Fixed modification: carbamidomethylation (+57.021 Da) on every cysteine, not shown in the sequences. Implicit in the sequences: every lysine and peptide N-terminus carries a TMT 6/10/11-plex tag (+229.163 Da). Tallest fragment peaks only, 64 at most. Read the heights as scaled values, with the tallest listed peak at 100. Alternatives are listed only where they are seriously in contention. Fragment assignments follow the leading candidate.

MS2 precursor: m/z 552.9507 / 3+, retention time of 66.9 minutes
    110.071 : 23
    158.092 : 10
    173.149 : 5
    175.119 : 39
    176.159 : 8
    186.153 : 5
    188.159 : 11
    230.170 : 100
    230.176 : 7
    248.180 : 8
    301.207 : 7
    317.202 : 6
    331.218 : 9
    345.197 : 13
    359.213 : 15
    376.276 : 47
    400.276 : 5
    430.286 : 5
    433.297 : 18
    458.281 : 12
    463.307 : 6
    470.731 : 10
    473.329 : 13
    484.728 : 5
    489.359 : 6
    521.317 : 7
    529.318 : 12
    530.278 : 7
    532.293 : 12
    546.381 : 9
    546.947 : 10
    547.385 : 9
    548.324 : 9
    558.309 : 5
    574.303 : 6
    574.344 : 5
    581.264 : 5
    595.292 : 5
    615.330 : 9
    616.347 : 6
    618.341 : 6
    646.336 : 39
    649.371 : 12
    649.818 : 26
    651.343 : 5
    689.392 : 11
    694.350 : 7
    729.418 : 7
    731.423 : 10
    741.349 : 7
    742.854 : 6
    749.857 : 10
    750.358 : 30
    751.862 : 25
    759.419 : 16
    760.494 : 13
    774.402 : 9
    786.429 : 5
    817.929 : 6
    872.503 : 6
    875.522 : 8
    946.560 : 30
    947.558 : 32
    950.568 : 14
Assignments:
mz,ion
175.119,y1
689.392,y6
345.197,y6++
649.818,y12++
359.213,b1
458.281,b2
529.318,b3
616.347,b4
158.092,y1-NH3
331.218,a1
430.286,a2
546.947,precursor-H2O+++
230.170,intact tag
Assignment: EVASNSELVQSSR and a sodium ion in place of a proton (+21.982 Da), position not fixed by the fragments
Match probability: 90%
Protein match: Keratin, type I cytoskeletal 16 (KRT16, P08779)
Taxon: Homo sapiens
Precursor neutral mass: 1655.830 Da

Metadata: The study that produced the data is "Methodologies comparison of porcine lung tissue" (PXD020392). Organism of origin: Sus scrofa domesticus. Experimental condition: material: lung tissue; tmt mix: control and hydrogen sulfide inhalation lung samples; fraction: fraction 4. The peptides come from proteins digested with trypsin. How were the spectra acquired? On Orbitrap Fusion Lumos, using HCD.